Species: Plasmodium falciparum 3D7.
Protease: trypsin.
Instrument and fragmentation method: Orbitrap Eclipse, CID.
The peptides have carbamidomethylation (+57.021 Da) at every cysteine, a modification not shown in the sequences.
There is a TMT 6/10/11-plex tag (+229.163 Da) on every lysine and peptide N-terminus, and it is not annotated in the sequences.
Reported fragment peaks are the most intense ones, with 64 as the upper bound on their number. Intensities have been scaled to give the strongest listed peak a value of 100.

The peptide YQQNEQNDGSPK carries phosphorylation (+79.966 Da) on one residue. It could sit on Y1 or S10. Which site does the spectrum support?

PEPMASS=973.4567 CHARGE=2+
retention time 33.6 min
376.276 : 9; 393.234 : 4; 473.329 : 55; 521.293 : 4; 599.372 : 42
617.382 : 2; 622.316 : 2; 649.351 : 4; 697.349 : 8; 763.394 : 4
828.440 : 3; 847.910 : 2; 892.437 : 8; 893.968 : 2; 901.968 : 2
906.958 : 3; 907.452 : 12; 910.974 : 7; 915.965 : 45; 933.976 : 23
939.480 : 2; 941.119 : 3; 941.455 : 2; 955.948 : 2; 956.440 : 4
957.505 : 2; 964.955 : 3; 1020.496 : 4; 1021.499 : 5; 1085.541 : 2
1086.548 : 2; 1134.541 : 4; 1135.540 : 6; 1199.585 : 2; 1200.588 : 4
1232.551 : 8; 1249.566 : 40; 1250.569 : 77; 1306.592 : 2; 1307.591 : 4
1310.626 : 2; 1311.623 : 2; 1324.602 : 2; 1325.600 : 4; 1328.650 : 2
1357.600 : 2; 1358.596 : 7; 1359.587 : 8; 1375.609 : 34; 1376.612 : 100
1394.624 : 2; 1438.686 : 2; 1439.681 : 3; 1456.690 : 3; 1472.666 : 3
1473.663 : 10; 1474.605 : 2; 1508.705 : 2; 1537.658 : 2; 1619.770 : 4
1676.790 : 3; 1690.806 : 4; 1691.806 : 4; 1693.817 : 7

The signal assigned to y4 at 697.349, b5 at 892.437 and b8 at 1249.566 is compatible with S10 and not with Y1. The answer is S10, corresponding to YQQNEQNDGS[+79.9663]PK.

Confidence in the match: 0.99
Marked peaks: 376.276 [y1]; 473.329 [y2]; 697.349 [y4]; 393.234 [b1]; 521.293 [b2]; 649.351 [b3]; 763.394 [b4]; 892.437 [b5]; 1020.496 [b6]; 1134.541 [b7]; 1249.566 [b8]; 1306.592 [b9]; 622.316 [y3-H2O]; 599.372 [y4-H3PO4]; 828.440 [y6-H3PO4]; 1085.541 [y8-H3PO4]; 1199.585 [y9-H3PO4]; 1375.609 [b10-H3PO4]; 1472.666 [b11-H3PO4]; 1021.499 [b6 13C]; 1086.548 [y8-H3PO4 13C]